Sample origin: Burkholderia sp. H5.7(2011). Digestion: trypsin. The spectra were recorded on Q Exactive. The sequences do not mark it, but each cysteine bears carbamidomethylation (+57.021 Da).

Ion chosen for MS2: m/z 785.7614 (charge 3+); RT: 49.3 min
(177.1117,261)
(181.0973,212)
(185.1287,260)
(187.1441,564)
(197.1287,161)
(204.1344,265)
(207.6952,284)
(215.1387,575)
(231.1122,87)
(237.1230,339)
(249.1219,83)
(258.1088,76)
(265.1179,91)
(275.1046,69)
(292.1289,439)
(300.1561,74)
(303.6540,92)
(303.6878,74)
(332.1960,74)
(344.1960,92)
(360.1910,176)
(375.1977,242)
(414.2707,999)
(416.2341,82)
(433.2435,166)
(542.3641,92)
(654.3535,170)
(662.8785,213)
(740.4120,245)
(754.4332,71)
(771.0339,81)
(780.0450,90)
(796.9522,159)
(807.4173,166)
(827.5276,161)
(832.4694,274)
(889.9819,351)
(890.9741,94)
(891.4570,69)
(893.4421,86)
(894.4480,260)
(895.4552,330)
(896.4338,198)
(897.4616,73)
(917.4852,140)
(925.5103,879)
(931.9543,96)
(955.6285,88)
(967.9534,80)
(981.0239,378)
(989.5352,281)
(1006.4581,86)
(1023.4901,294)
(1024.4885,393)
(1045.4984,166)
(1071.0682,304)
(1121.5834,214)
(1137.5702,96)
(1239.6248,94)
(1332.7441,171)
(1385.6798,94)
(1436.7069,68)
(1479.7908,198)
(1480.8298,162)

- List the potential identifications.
  ITYQADALFDFDKATLKPLGK, 0.99

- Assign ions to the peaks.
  {"a2": 187.1441, "b2-H2O": 197.1287, "y2": 204.1344, "b2": 215.1387, "int TY-CO": 237.1230, "int ADA": 258.1088, "int TY": 265.1179, "int YQ": 292.1289, "int DAL": 300.1561, "b3-H2O": 360.1910, "y4": 414.2707, "y5": 542.3641, "y13^2+": 740.4120, "y14^2+": 796.9522, "y8": 827.5276, "y15^2+": 832.4694, "y16^2+": 889.9819, "y17^2+": 925.5103, "y9": 955.6285, "y18-NH3^2+": 981.0239, "y18^2+": 989.5352, "y19^2+": 1071.0682, "y20^2+": 1121.5834, "y12": 1332.7441}
Probable co-eluting peptide: AIFTLESGFNIGNGK [z=2] - b2 185.1287, b3 332.1960, y4 375.1977, b4 433.2435, y9 893.4421